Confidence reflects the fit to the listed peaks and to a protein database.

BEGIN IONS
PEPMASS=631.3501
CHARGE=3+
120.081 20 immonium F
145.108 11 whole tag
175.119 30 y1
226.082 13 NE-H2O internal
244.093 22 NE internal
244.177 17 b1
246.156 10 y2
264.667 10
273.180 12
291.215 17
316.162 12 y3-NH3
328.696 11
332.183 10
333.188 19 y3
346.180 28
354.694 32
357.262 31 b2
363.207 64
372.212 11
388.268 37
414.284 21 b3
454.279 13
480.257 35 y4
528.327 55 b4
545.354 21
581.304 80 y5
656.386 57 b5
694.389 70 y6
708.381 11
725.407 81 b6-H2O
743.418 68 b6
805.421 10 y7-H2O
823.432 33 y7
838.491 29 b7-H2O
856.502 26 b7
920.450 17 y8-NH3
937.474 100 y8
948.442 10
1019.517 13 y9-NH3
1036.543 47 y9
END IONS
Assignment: (+144.10)-VIGNQSLVNELTFSAR (0.99)
Chemical formula: C80[13C]3H138N23[15N]O26 | Calculated mass: 1891.0285 Da | Precursor mass error: -0.0 ppm | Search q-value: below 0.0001 | Protein match: Delta(3,5)-Delta(2,4)-dienoyl-CoA isomerase, mitochondrial (Ech1, O35459) | Protein positions: 214-229 | Species: Mus musculus | Neutral mass: 1891.028 Da

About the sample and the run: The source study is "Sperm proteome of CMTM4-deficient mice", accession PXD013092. The material is from Mus musculus. Digestion of the proteins employed trypsin. Spectra from Q Exactive.